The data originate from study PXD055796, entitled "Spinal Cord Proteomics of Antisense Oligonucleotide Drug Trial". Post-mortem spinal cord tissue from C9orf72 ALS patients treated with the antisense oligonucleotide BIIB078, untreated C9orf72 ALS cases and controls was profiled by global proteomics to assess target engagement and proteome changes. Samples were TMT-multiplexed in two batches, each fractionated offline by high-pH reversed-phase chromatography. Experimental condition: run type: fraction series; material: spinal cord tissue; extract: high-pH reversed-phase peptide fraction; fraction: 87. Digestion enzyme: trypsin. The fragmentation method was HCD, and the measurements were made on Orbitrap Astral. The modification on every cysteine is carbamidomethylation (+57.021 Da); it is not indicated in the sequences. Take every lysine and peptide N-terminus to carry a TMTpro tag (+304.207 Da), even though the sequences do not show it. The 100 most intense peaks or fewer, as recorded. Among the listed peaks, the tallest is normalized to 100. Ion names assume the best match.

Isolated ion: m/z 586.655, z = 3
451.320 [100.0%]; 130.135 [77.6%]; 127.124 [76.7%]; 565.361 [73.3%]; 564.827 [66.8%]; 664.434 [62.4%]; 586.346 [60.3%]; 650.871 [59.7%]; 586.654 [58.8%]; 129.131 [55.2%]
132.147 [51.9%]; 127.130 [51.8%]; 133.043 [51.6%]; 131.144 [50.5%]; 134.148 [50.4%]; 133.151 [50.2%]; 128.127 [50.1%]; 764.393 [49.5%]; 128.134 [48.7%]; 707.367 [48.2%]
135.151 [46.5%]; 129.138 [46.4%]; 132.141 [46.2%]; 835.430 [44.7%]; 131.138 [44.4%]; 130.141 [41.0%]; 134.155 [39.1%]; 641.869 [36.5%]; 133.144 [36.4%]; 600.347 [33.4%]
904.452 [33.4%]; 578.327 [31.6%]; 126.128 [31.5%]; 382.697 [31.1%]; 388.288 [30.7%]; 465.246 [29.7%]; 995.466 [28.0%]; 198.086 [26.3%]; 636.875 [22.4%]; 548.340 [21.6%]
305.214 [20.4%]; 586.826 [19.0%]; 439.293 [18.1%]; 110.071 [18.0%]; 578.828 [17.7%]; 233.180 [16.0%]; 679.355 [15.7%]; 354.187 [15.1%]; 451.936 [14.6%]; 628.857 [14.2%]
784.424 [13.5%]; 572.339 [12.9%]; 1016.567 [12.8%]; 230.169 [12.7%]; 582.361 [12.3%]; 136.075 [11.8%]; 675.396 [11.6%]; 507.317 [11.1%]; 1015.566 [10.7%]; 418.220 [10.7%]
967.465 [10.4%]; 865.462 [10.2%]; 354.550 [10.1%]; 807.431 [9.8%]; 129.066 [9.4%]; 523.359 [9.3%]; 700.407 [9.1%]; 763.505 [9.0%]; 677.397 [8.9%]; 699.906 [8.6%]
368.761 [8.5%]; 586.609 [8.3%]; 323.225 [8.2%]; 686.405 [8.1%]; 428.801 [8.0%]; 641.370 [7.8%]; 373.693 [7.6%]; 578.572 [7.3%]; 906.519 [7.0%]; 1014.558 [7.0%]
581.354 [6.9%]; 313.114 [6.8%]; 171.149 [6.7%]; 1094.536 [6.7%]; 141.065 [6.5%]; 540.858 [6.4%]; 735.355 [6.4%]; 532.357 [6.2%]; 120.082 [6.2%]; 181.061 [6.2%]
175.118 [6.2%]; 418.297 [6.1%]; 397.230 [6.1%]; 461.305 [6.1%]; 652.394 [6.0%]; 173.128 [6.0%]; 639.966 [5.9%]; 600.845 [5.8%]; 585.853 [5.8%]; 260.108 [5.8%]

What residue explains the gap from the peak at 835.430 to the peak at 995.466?
The interval measures 160.036 and matches cysteine (C) with carbamidomethylation, residue mass 160.031.

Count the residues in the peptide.
A total of 10 residues.

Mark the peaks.
y1 (451.320) | y2 (565.361) | y3 (664.434) | y4 (763.505) | b1 (465.246) | b2 (578.327) | b3 (707.367) | b4 (764.393) | b5 (835.430) | b6 (995.466) | b7 (1094.536) | y2-NH3 (548.340) | y5-NH3 (906.519) | a5 (807.431) | a6 (967.465) | parent+++ (586.654) | imm(C(cam)) (133.043) | intact tag (305.214) | reporter ion (126.128) | reporter ion (127.124) | reporter ion (127.130) | reporter ion (128.127) | reporter ion (128.134) | reporter ion (129.131) | reporter ion (129.138) | reporter ion (130.135) | reporter ion (130.141) | reporter ion (131.138) | reporter ion (131.144) | reporter ion (132.141) | reporter ion (132.147) | reporter ion (133.144) | reporter ion (133.151) | reporter ion (134.148) | reporter ion (134.155) | reporter ion (135.151)

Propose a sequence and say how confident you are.
CLEGACVVNK
Confidence in the match: secure

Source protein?
Prolow-density lipoprotein receptor-related protein 1 (LRP1, Q07954), residues 4347 to 4356.

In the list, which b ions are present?
b1, b2, b3, b4, b5, b6 and b7.

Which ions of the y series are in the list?
y1, y2, y3 and y4.

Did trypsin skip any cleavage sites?
None.